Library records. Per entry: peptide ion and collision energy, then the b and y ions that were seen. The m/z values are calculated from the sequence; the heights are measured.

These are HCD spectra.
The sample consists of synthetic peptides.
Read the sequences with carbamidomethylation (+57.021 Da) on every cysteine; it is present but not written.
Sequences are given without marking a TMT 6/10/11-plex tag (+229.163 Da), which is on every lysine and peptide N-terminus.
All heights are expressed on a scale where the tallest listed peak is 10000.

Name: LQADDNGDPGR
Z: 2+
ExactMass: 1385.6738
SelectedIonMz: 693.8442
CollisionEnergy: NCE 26
peaks:
  175.119: 300  # y1
  329.193: 10000  # y3
  343.254: 200  # b1
  471.313: 100  # b2
  542.350: 100  # b3
  615.284: 600  # y6
  657.377: 400  # b4
  730.311: 300  # y7
  772.404: 800  # b5
  916.375: 100  # y9
  1044.434: 100  # y10
  1058.495: 8398  # b8

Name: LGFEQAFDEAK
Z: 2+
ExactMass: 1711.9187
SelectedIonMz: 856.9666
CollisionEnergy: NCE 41
peaks:
  343.254: 8599  # b1
  376.276: 8501  # y1
  400.276: 10000  # b2
  447.313: 7300  # y2
  547.344: 7202  # b3
  576.355: 7402  # y3
  676.387: 9600  # b4
  691.382: 3301  # y4
  804.445: 8101  # b5
  838.451: 2800  # y5
  875.482: 3999  # b6
  909.488: 2500  # y6
  1022.551: 1100  # b7
  1037.547: 700  # y7
  1137.578: 4399  # b8
  1166.589: 700  # y8
  1266.620: 1200  # b9
  1313.657: 100  # y9
  1337.657: 300  # b10
  1370.679: 800  # y10

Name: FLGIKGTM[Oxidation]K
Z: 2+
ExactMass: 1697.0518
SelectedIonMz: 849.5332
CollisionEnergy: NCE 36
peaks:
  376.276: 5801  # y1
  377.239: 10000  # b1
  490.323: 7402  # b2
  509.347: 900  # b5++
  519.823: 700  # y5++
  523.311: 700  # y2
  547.344: 5498  # b3
  576.365: 400  # y6++
  588.381: 1100  # b7++
  604.875: 1600  # y7++
  624.359: 500  # y3
  660.428: 5801  # b4
  661.418: 2400  # y8++
  681.380: 2400  # y4
  1017.686: 7300  # b5
  1038.638: 1500  # y5
  1074.708: 1500  # b6
  1151.722: 400  # y6
  1175.755: 2200  # b7
  1208.744: 2700  # y7
  1321.828: 1899  # y8

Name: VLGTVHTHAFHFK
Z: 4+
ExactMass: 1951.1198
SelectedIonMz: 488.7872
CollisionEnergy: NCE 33
peaks:
  262.176: 300  # y2++
  329.239: 900  # b1
  330.705: 3601  # y3++
  358.880: 300  # b8+++
  376.276: 7500  # y1
  404.239: 600  # y4++
  418.563: 2200  # y8+++
  418.763: 1300  # b6++
  439.758: 1000  # y5++
  442.323: 500  # b2
  451.586: 300  # y9+++
  469.287: 1300  # b7++
  477.268: 1200  # b11+++
  499.344: 1600  # b3
  508.287: 2500  # y6++
  523.344: 10000  # y2
  526.291: 300  # b12+++
  537.817: 1899  # b8++
  558.811: 4500  # y7++
  573.335: 4299  # b9++
  600.392: 4199  # b4
  627.341: 2400  # y8++
  646.869: 3201  # b10++
  660.403: 1899  # y3
  676.875: 300  # y9++
  699.460: 3101  # b5
  715.399: 800  # b11++
  807.471: 900  # y4
  836.519: 300  # b6
  878.509: 600  # y5
  937.567: 400  # b7

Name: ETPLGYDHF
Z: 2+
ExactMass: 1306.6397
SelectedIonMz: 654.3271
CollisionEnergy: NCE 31
peaks:
  166.086: 100  # y1
  303.145: 3999  # y2
  359.213: 1400  # b1
  418.172: 1200  # y3
  460.260: 3201  # b2
  571.788: 2900  # b8++
  638.257: 700  # y5
  670.397: 2500  # b4
  727.419: 3501  # b5
  751.341: 100  # y6
  848.394: 600  # y7
  890.482: 1700  # b6
  949.441: 300  # y8
  1005.509: 10000  # b7

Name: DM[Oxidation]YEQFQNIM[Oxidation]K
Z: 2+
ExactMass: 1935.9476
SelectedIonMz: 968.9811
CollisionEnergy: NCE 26
peaks:
  345.197: 10000  # b1
  376.276: 7002  # y1
  492.233: 1700  # b2
  523.311: 4700  # y2
  636.395: 1600  # y3
  655.296: 1600  # b3
  750.438: 2900  # y4
  784.339: 3701  # b4
  878.497: 3101  # y5
  912.397: 3101  # b5
  1025.565: 2600  # y6
  1059.465: 2500  # b6
  1153.624: 3401  # y7
  1187.524: 2800  # b7
  1282.666: 2000  # y8
  1301.567: 2400  # b8
  1414.651: 3000  # b9
  1445.730: 1300  # y9
  1561.686: 1500  # b10
  1592.765: 1801  # y10

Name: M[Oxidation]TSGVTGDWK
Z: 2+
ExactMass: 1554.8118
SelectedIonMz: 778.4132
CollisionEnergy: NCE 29
peaks:
  376.276: 1300  # y1
  377.206: 1300  # b1
  478.253: 200  # b2
  562.355: 10000  # y2
  565.285: 200  # b3
  622.307: 200  # b4
  721.375: 1000  # b5
  734.403: 1000  # y4
  822.423: 300  # b6
  835.451: 1300  # y5
  879.444: 200  # b7
  991.541: 900  # y7
  994.471: 4700  # b8
  1078.573: 1600  # y8
  1179.621: 1400  # y9

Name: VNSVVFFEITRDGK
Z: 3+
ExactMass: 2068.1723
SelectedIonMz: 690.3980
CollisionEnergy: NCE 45
peaks:
  329.239: 4800  # b1
  352.716: 400  # y4++
  376.276: 7202  # y1
  433.297: 9199  # y2
  443.282: 3701  # b2
  459.782: 1700  # y6++
  524.303: 600  # y7++
  530.314: 8701  # b3
  548.324: 3799  # y3
  629.382: 9600  # b4
  720.906: 700  # y10++
  728.450: 10000  # b5
  761.435: 1400  # b11++
  770.440: 700  # y11++
  805.473: 500  # y5
  875.519: 4600  # b6
  918.557: 1200  # y6
  1022.587: 1500  # b7
  1047.600: 1000  # y7
  1151.630: 1500  # b8
  1194.668: 1600  # y8
  1341.736: 2000  # y9
  1440.805: 1500  # y10

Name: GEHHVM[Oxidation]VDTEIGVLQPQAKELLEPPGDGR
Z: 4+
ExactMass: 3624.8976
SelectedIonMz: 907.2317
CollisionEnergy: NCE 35
peaks:
  175.119: 1400  # y1
  232.140: 6001  # y2
  287.192: 200  # b1
  299.651: 200  # y6++
  345.680: 5400  # b4++
  395.214: 3101  # b5++
  404.189: 200  # y4
  416.234: 1700  # b2
  468.732: 4900  # b6++
  501.242: 700  # y5
  518.266: 1600  # b7++
  553.293: 6201  # b3
  575.779: 3000  # b8++
  598.294: 10000  # y6
  626.303: 700  # b9++
  663.342: 200  # b16+++
  690.352: 3401  # b4
  690.824: 4600  # b10++
  720.406: 400  # y11++
  727.337: 1000  # y7
  747.366: 1200  # b11++
  755.925: 500  # y12++
  775.877: 3899  # b12++
  789.421: 2300  # b5
  825.411: 1300  # b13++
  840.421: 700  # y8
  864.467: 800  # y22+++
  868.481: 7998  # y14++
  881.953: 300  # b14++
  932.510: 1500  # y15++
  936.456: 500  # b6
  946.502: 600  # y24+++
  953.505: 700  # y9
  989.052: 2000  # y16++
  1035.524: 400  # b7
  1038.586: 700  # y17++
  1067.097: 3000  # y18++
  1082.548: 1000  # y10
  1123.639: 1600  # y19++
  1150.551: 500  # b8
  1188.160: 400  # y20++
  1238.684: 900  # y21++
  1296.198: 600  # y22++
  1345.732: 400  # y23++
  1735.954: 900  # y14

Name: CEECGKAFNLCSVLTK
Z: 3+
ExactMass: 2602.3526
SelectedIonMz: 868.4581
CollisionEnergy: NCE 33
peaks:
  376.276: 8301  # y1
  390.201: 2100  # b1
  477.323: 7202  # y2
  519.243: 2300  # b2
  590.407: 7402  # y3
  611.802: 3601  # b6++
  647.320: 4600  # b7++
  648.286: 2100  # b3
  689.476: 2200  # y4
  720.854: 4700  # b8++
  776.508: 4099  # y5
  777.876: 10000  # b9++
  808.317: 700  # b4
  834.418: 4900  # b10++
  865.338: 400  # b5
  898.529: 900  # y12++
  914.433: 3701  # b11++
  936.539: 3999  # y6
  957.949: 3301  # b12++
  978.544: 1100  # y13++
  1007.483: 2900  # b13++
  1043.065: 900  # y14++
  1049.623: 1500  # y7
  1064.026: 2300  # b14++
  1107.587: 900  # y15++
  1114.549: 1000  # b15++
  1163.666: 1300  # y8
  1293.633: 300  # b7
  1310.734: 600  # y9
  1381.771: 400  # y10